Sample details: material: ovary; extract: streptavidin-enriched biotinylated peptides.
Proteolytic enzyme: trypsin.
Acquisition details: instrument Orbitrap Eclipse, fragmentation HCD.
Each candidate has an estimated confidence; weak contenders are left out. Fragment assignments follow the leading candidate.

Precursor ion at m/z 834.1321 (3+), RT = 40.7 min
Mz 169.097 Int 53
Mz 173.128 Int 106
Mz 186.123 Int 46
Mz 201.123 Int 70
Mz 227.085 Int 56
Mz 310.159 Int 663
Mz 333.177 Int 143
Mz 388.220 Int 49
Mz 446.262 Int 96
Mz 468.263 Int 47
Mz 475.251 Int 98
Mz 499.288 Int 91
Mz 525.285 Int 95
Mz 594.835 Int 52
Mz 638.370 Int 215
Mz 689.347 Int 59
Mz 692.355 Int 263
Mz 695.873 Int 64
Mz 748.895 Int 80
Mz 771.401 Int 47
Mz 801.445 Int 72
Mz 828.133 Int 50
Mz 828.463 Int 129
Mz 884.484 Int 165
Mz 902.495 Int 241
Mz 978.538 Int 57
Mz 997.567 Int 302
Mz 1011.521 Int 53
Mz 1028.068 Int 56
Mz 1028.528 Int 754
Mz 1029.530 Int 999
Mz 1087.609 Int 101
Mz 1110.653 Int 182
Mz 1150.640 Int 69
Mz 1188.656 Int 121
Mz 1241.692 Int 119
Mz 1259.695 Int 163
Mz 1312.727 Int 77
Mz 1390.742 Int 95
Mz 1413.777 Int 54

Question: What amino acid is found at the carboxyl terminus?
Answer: K = lysine.

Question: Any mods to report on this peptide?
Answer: Yes. What should be reported: carbamidomethylation on K14.

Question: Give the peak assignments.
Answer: 997.57 -> b9, 902.50 -> y8, 1110.65 -> b10, 884.48 -> b8, 1259.70 -> y11, 333.18 -> y3, 828.46 -> prec-NH3(3+), 1188.66 -> y10, 1241.69 -> b11, 173.13 -> a2, 1087.61 -> y9, 446.26 -> y4, 1390.74 -> y12, 499.29 -> b9(2+), 1312.73 -> b12, 801.45 -> y7, 201.12 -> b2, 1150.64 -> y20(2+), 695.87 -> y12(2+), 978.54 -> b17(2+), 1028.07 -> b18(2+), 1413.78 -> b13, 594.84 -> y10(2+), 828.13 -> prec-H2O(3+), 388.22 -> internal-TK(+57.02)T, 771.40 -> b7

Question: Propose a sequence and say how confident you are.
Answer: VTPSRTEIIIMATK(+57.02)TQQVLGEK - fairly high, 90%